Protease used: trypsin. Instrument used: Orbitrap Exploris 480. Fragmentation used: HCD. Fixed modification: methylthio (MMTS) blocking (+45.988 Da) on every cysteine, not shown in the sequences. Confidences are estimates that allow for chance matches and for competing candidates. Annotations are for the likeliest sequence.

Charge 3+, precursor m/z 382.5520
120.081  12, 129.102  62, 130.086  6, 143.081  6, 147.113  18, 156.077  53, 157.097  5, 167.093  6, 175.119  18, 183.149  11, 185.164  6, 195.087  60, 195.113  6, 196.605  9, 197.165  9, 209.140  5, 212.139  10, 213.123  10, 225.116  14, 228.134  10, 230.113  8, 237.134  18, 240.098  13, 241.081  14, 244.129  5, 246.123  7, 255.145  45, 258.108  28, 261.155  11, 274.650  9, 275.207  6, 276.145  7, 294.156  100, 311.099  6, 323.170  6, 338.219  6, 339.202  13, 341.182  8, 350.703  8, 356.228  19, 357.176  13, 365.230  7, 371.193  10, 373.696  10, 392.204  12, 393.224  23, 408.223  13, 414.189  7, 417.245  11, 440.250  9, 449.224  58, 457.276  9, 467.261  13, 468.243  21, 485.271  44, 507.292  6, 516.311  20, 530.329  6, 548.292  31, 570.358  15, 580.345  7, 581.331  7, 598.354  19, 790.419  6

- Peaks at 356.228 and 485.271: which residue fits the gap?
  The distance between the peaks is 129.043, which fits the residue mass of glutamate (E), 129.043.

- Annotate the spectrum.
  y1 = 156.08; y3 2+ = 196.61; y4 2+ = 225.12; y2-H2O = 237.13; y2 = 255.15; y5 2+ = 274.65; int. VGH = 294.16; b3-H2O = 338.22; b3-NH3 = 339.20; b3 = 356.23; int. VQE = 357.18; int. QEI = 371.19; y3 = 392.20; int. VGHV = 393.22; y4 = 449.22; a4 = 457.28; b4-H2O = 467.26; b4-NH3 = 468.24; b4 = 485.27; y5 = 548.29; a5 = 570.36; b5-H2O = 580.35; b5-NH3 = 581.33; b5 = 598.35; y7 = 790.42

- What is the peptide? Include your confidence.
  KVQEIVGHVH - 99%

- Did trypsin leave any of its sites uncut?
  1, on the C-terminal side of K1.

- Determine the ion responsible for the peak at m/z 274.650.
  Identity of m/z 274.650: y5 2+ - the last 5 residues (VGHVH), charge 2+.

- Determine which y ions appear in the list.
  y1, y2, y3, y4, y5 and y7.